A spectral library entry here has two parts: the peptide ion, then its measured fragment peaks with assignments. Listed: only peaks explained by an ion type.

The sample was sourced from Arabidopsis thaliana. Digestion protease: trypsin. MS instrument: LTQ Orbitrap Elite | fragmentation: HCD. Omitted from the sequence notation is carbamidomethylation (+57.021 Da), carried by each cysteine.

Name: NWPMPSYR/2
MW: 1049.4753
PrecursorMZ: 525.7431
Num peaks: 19
136.076 187 imm Y
158.094 77 y1-NH3
159.092 709 imm W
175.119 321 y1
185.092 42 internal PS
201.106 234 internal PM-CO
229.100 100 internal PM
273.135 617 a2
283.118 46 b2-H2O
284.103 179 b2-NH3
301.129 125 b2
321.156 96 y2-NH3
408.186 45 y3-NH3
425.214 45 y3
505.240 290 y4-NH3
522.267 479 y4
653.308 138 y5
733.329 50 y6-NH3
750.360 999 y6
Confidence: very strong

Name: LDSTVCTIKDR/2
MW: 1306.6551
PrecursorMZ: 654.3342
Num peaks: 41
112.086 29 imm R-NH3
133.043 57 imm C(cam)
161.092 74 internal ST-CO
171.077 108 internal ST-H2O
175.119 590 y1
189.087 81 internal ST
201.124 333 a2
203.067 51 internal DS
229.118 504 b2
242.187 29 internal IK
244.075 40 internal CT-H2O
260.108 41 internal VC
262.086 59 internal CT
286.104 168 internal DST-H2O
290.146 131 y2
298.140 141 b3-H2O
304.114 44 internal DST
316.150 96 b3
343.142 32 internal TVC-H2O
361.154 41 internal TVC
396.706 148 y6++
399.187 166 b4-H2O
401.214 105 y3-NH3
403.184 32 internal DSTV
417.196 27 b4
418.241 206 y3
446.239 82 y7++
496.762 29 y8++
514.303 34 y4-NH3
531.325 169 y4
540.279 69 y9++
615.349 29 y5-NH3
632.372 395 y5
774.394 55 y6-H2O
775.378 135 y6-NH3
792.403 999 y6
874.451 31 y7-NH3
891.472 446 y7
992.521 171 y8
1079.551 289 y9
1194.577 185 y10
Confidence: very strong